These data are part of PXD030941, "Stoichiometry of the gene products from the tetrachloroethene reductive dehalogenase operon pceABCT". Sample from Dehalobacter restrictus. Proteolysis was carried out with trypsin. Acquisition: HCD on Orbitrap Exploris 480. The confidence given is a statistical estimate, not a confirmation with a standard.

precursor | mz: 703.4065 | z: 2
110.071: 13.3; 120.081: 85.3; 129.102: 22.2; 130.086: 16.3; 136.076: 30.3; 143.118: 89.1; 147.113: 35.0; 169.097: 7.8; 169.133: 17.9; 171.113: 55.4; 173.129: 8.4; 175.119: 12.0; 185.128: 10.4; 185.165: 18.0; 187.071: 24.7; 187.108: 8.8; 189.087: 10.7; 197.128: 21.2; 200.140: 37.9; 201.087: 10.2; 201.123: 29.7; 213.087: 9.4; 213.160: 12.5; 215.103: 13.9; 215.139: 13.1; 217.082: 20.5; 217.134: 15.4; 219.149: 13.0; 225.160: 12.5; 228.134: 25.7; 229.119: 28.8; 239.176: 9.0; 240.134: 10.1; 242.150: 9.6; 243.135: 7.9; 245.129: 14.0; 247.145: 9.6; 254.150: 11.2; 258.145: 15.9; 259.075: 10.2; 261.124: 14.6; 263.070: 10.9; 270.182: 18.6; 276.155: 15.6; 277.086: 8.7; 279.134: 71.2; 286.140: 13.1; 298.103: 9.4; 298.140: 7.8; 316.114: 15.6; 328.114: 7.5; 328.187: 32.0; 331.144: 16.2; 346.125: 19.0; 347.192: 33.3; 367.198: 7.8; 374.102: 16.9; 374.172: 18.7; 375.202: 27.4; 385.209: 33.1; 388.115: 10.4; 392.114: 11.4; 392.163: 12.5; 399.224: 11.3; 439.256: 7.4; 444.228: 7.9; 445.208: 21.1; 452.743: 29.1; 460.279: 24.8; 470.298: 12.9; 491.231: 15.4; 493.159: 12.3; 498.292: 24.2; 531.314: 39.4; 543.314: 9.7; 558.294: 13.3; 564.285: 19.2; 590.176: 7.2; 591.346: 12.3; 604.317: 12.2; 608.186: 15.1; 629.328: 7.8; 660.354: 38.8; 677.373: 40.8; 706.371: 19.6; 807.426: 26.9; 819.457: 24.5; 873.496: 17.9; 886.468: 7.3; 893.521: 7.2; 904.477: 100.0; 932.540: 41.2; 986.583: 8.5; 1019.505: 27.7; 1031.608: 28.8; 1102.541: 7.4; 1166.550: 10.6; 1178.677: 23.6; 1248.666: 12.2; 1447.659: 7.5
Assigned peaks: 175.12 y1, 591.35 y5, 706.37 y6, 819.46 y7, 932.54 y8, 1031.61 y9, 1178.68 y10, 228.13 b2, 375.20 b3, 200.14 a2, 120.08 imm(F)
Leading candidate: NLFVILDTTLTR
Probability: 0.95
PTMs: none; Monoisotopic mass: 1404.7977 Da; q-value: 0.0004; Source protein: Isoleucine--tRNA ligase (ileS, A0A857DG91); Position in protein: 936-947; Organism: Dehalobacter restrictus; Neutral mass: 1404.798 Da; Termini: one end was not made by the enzyme; Stretches of unproven order: N1-L2, T8-T11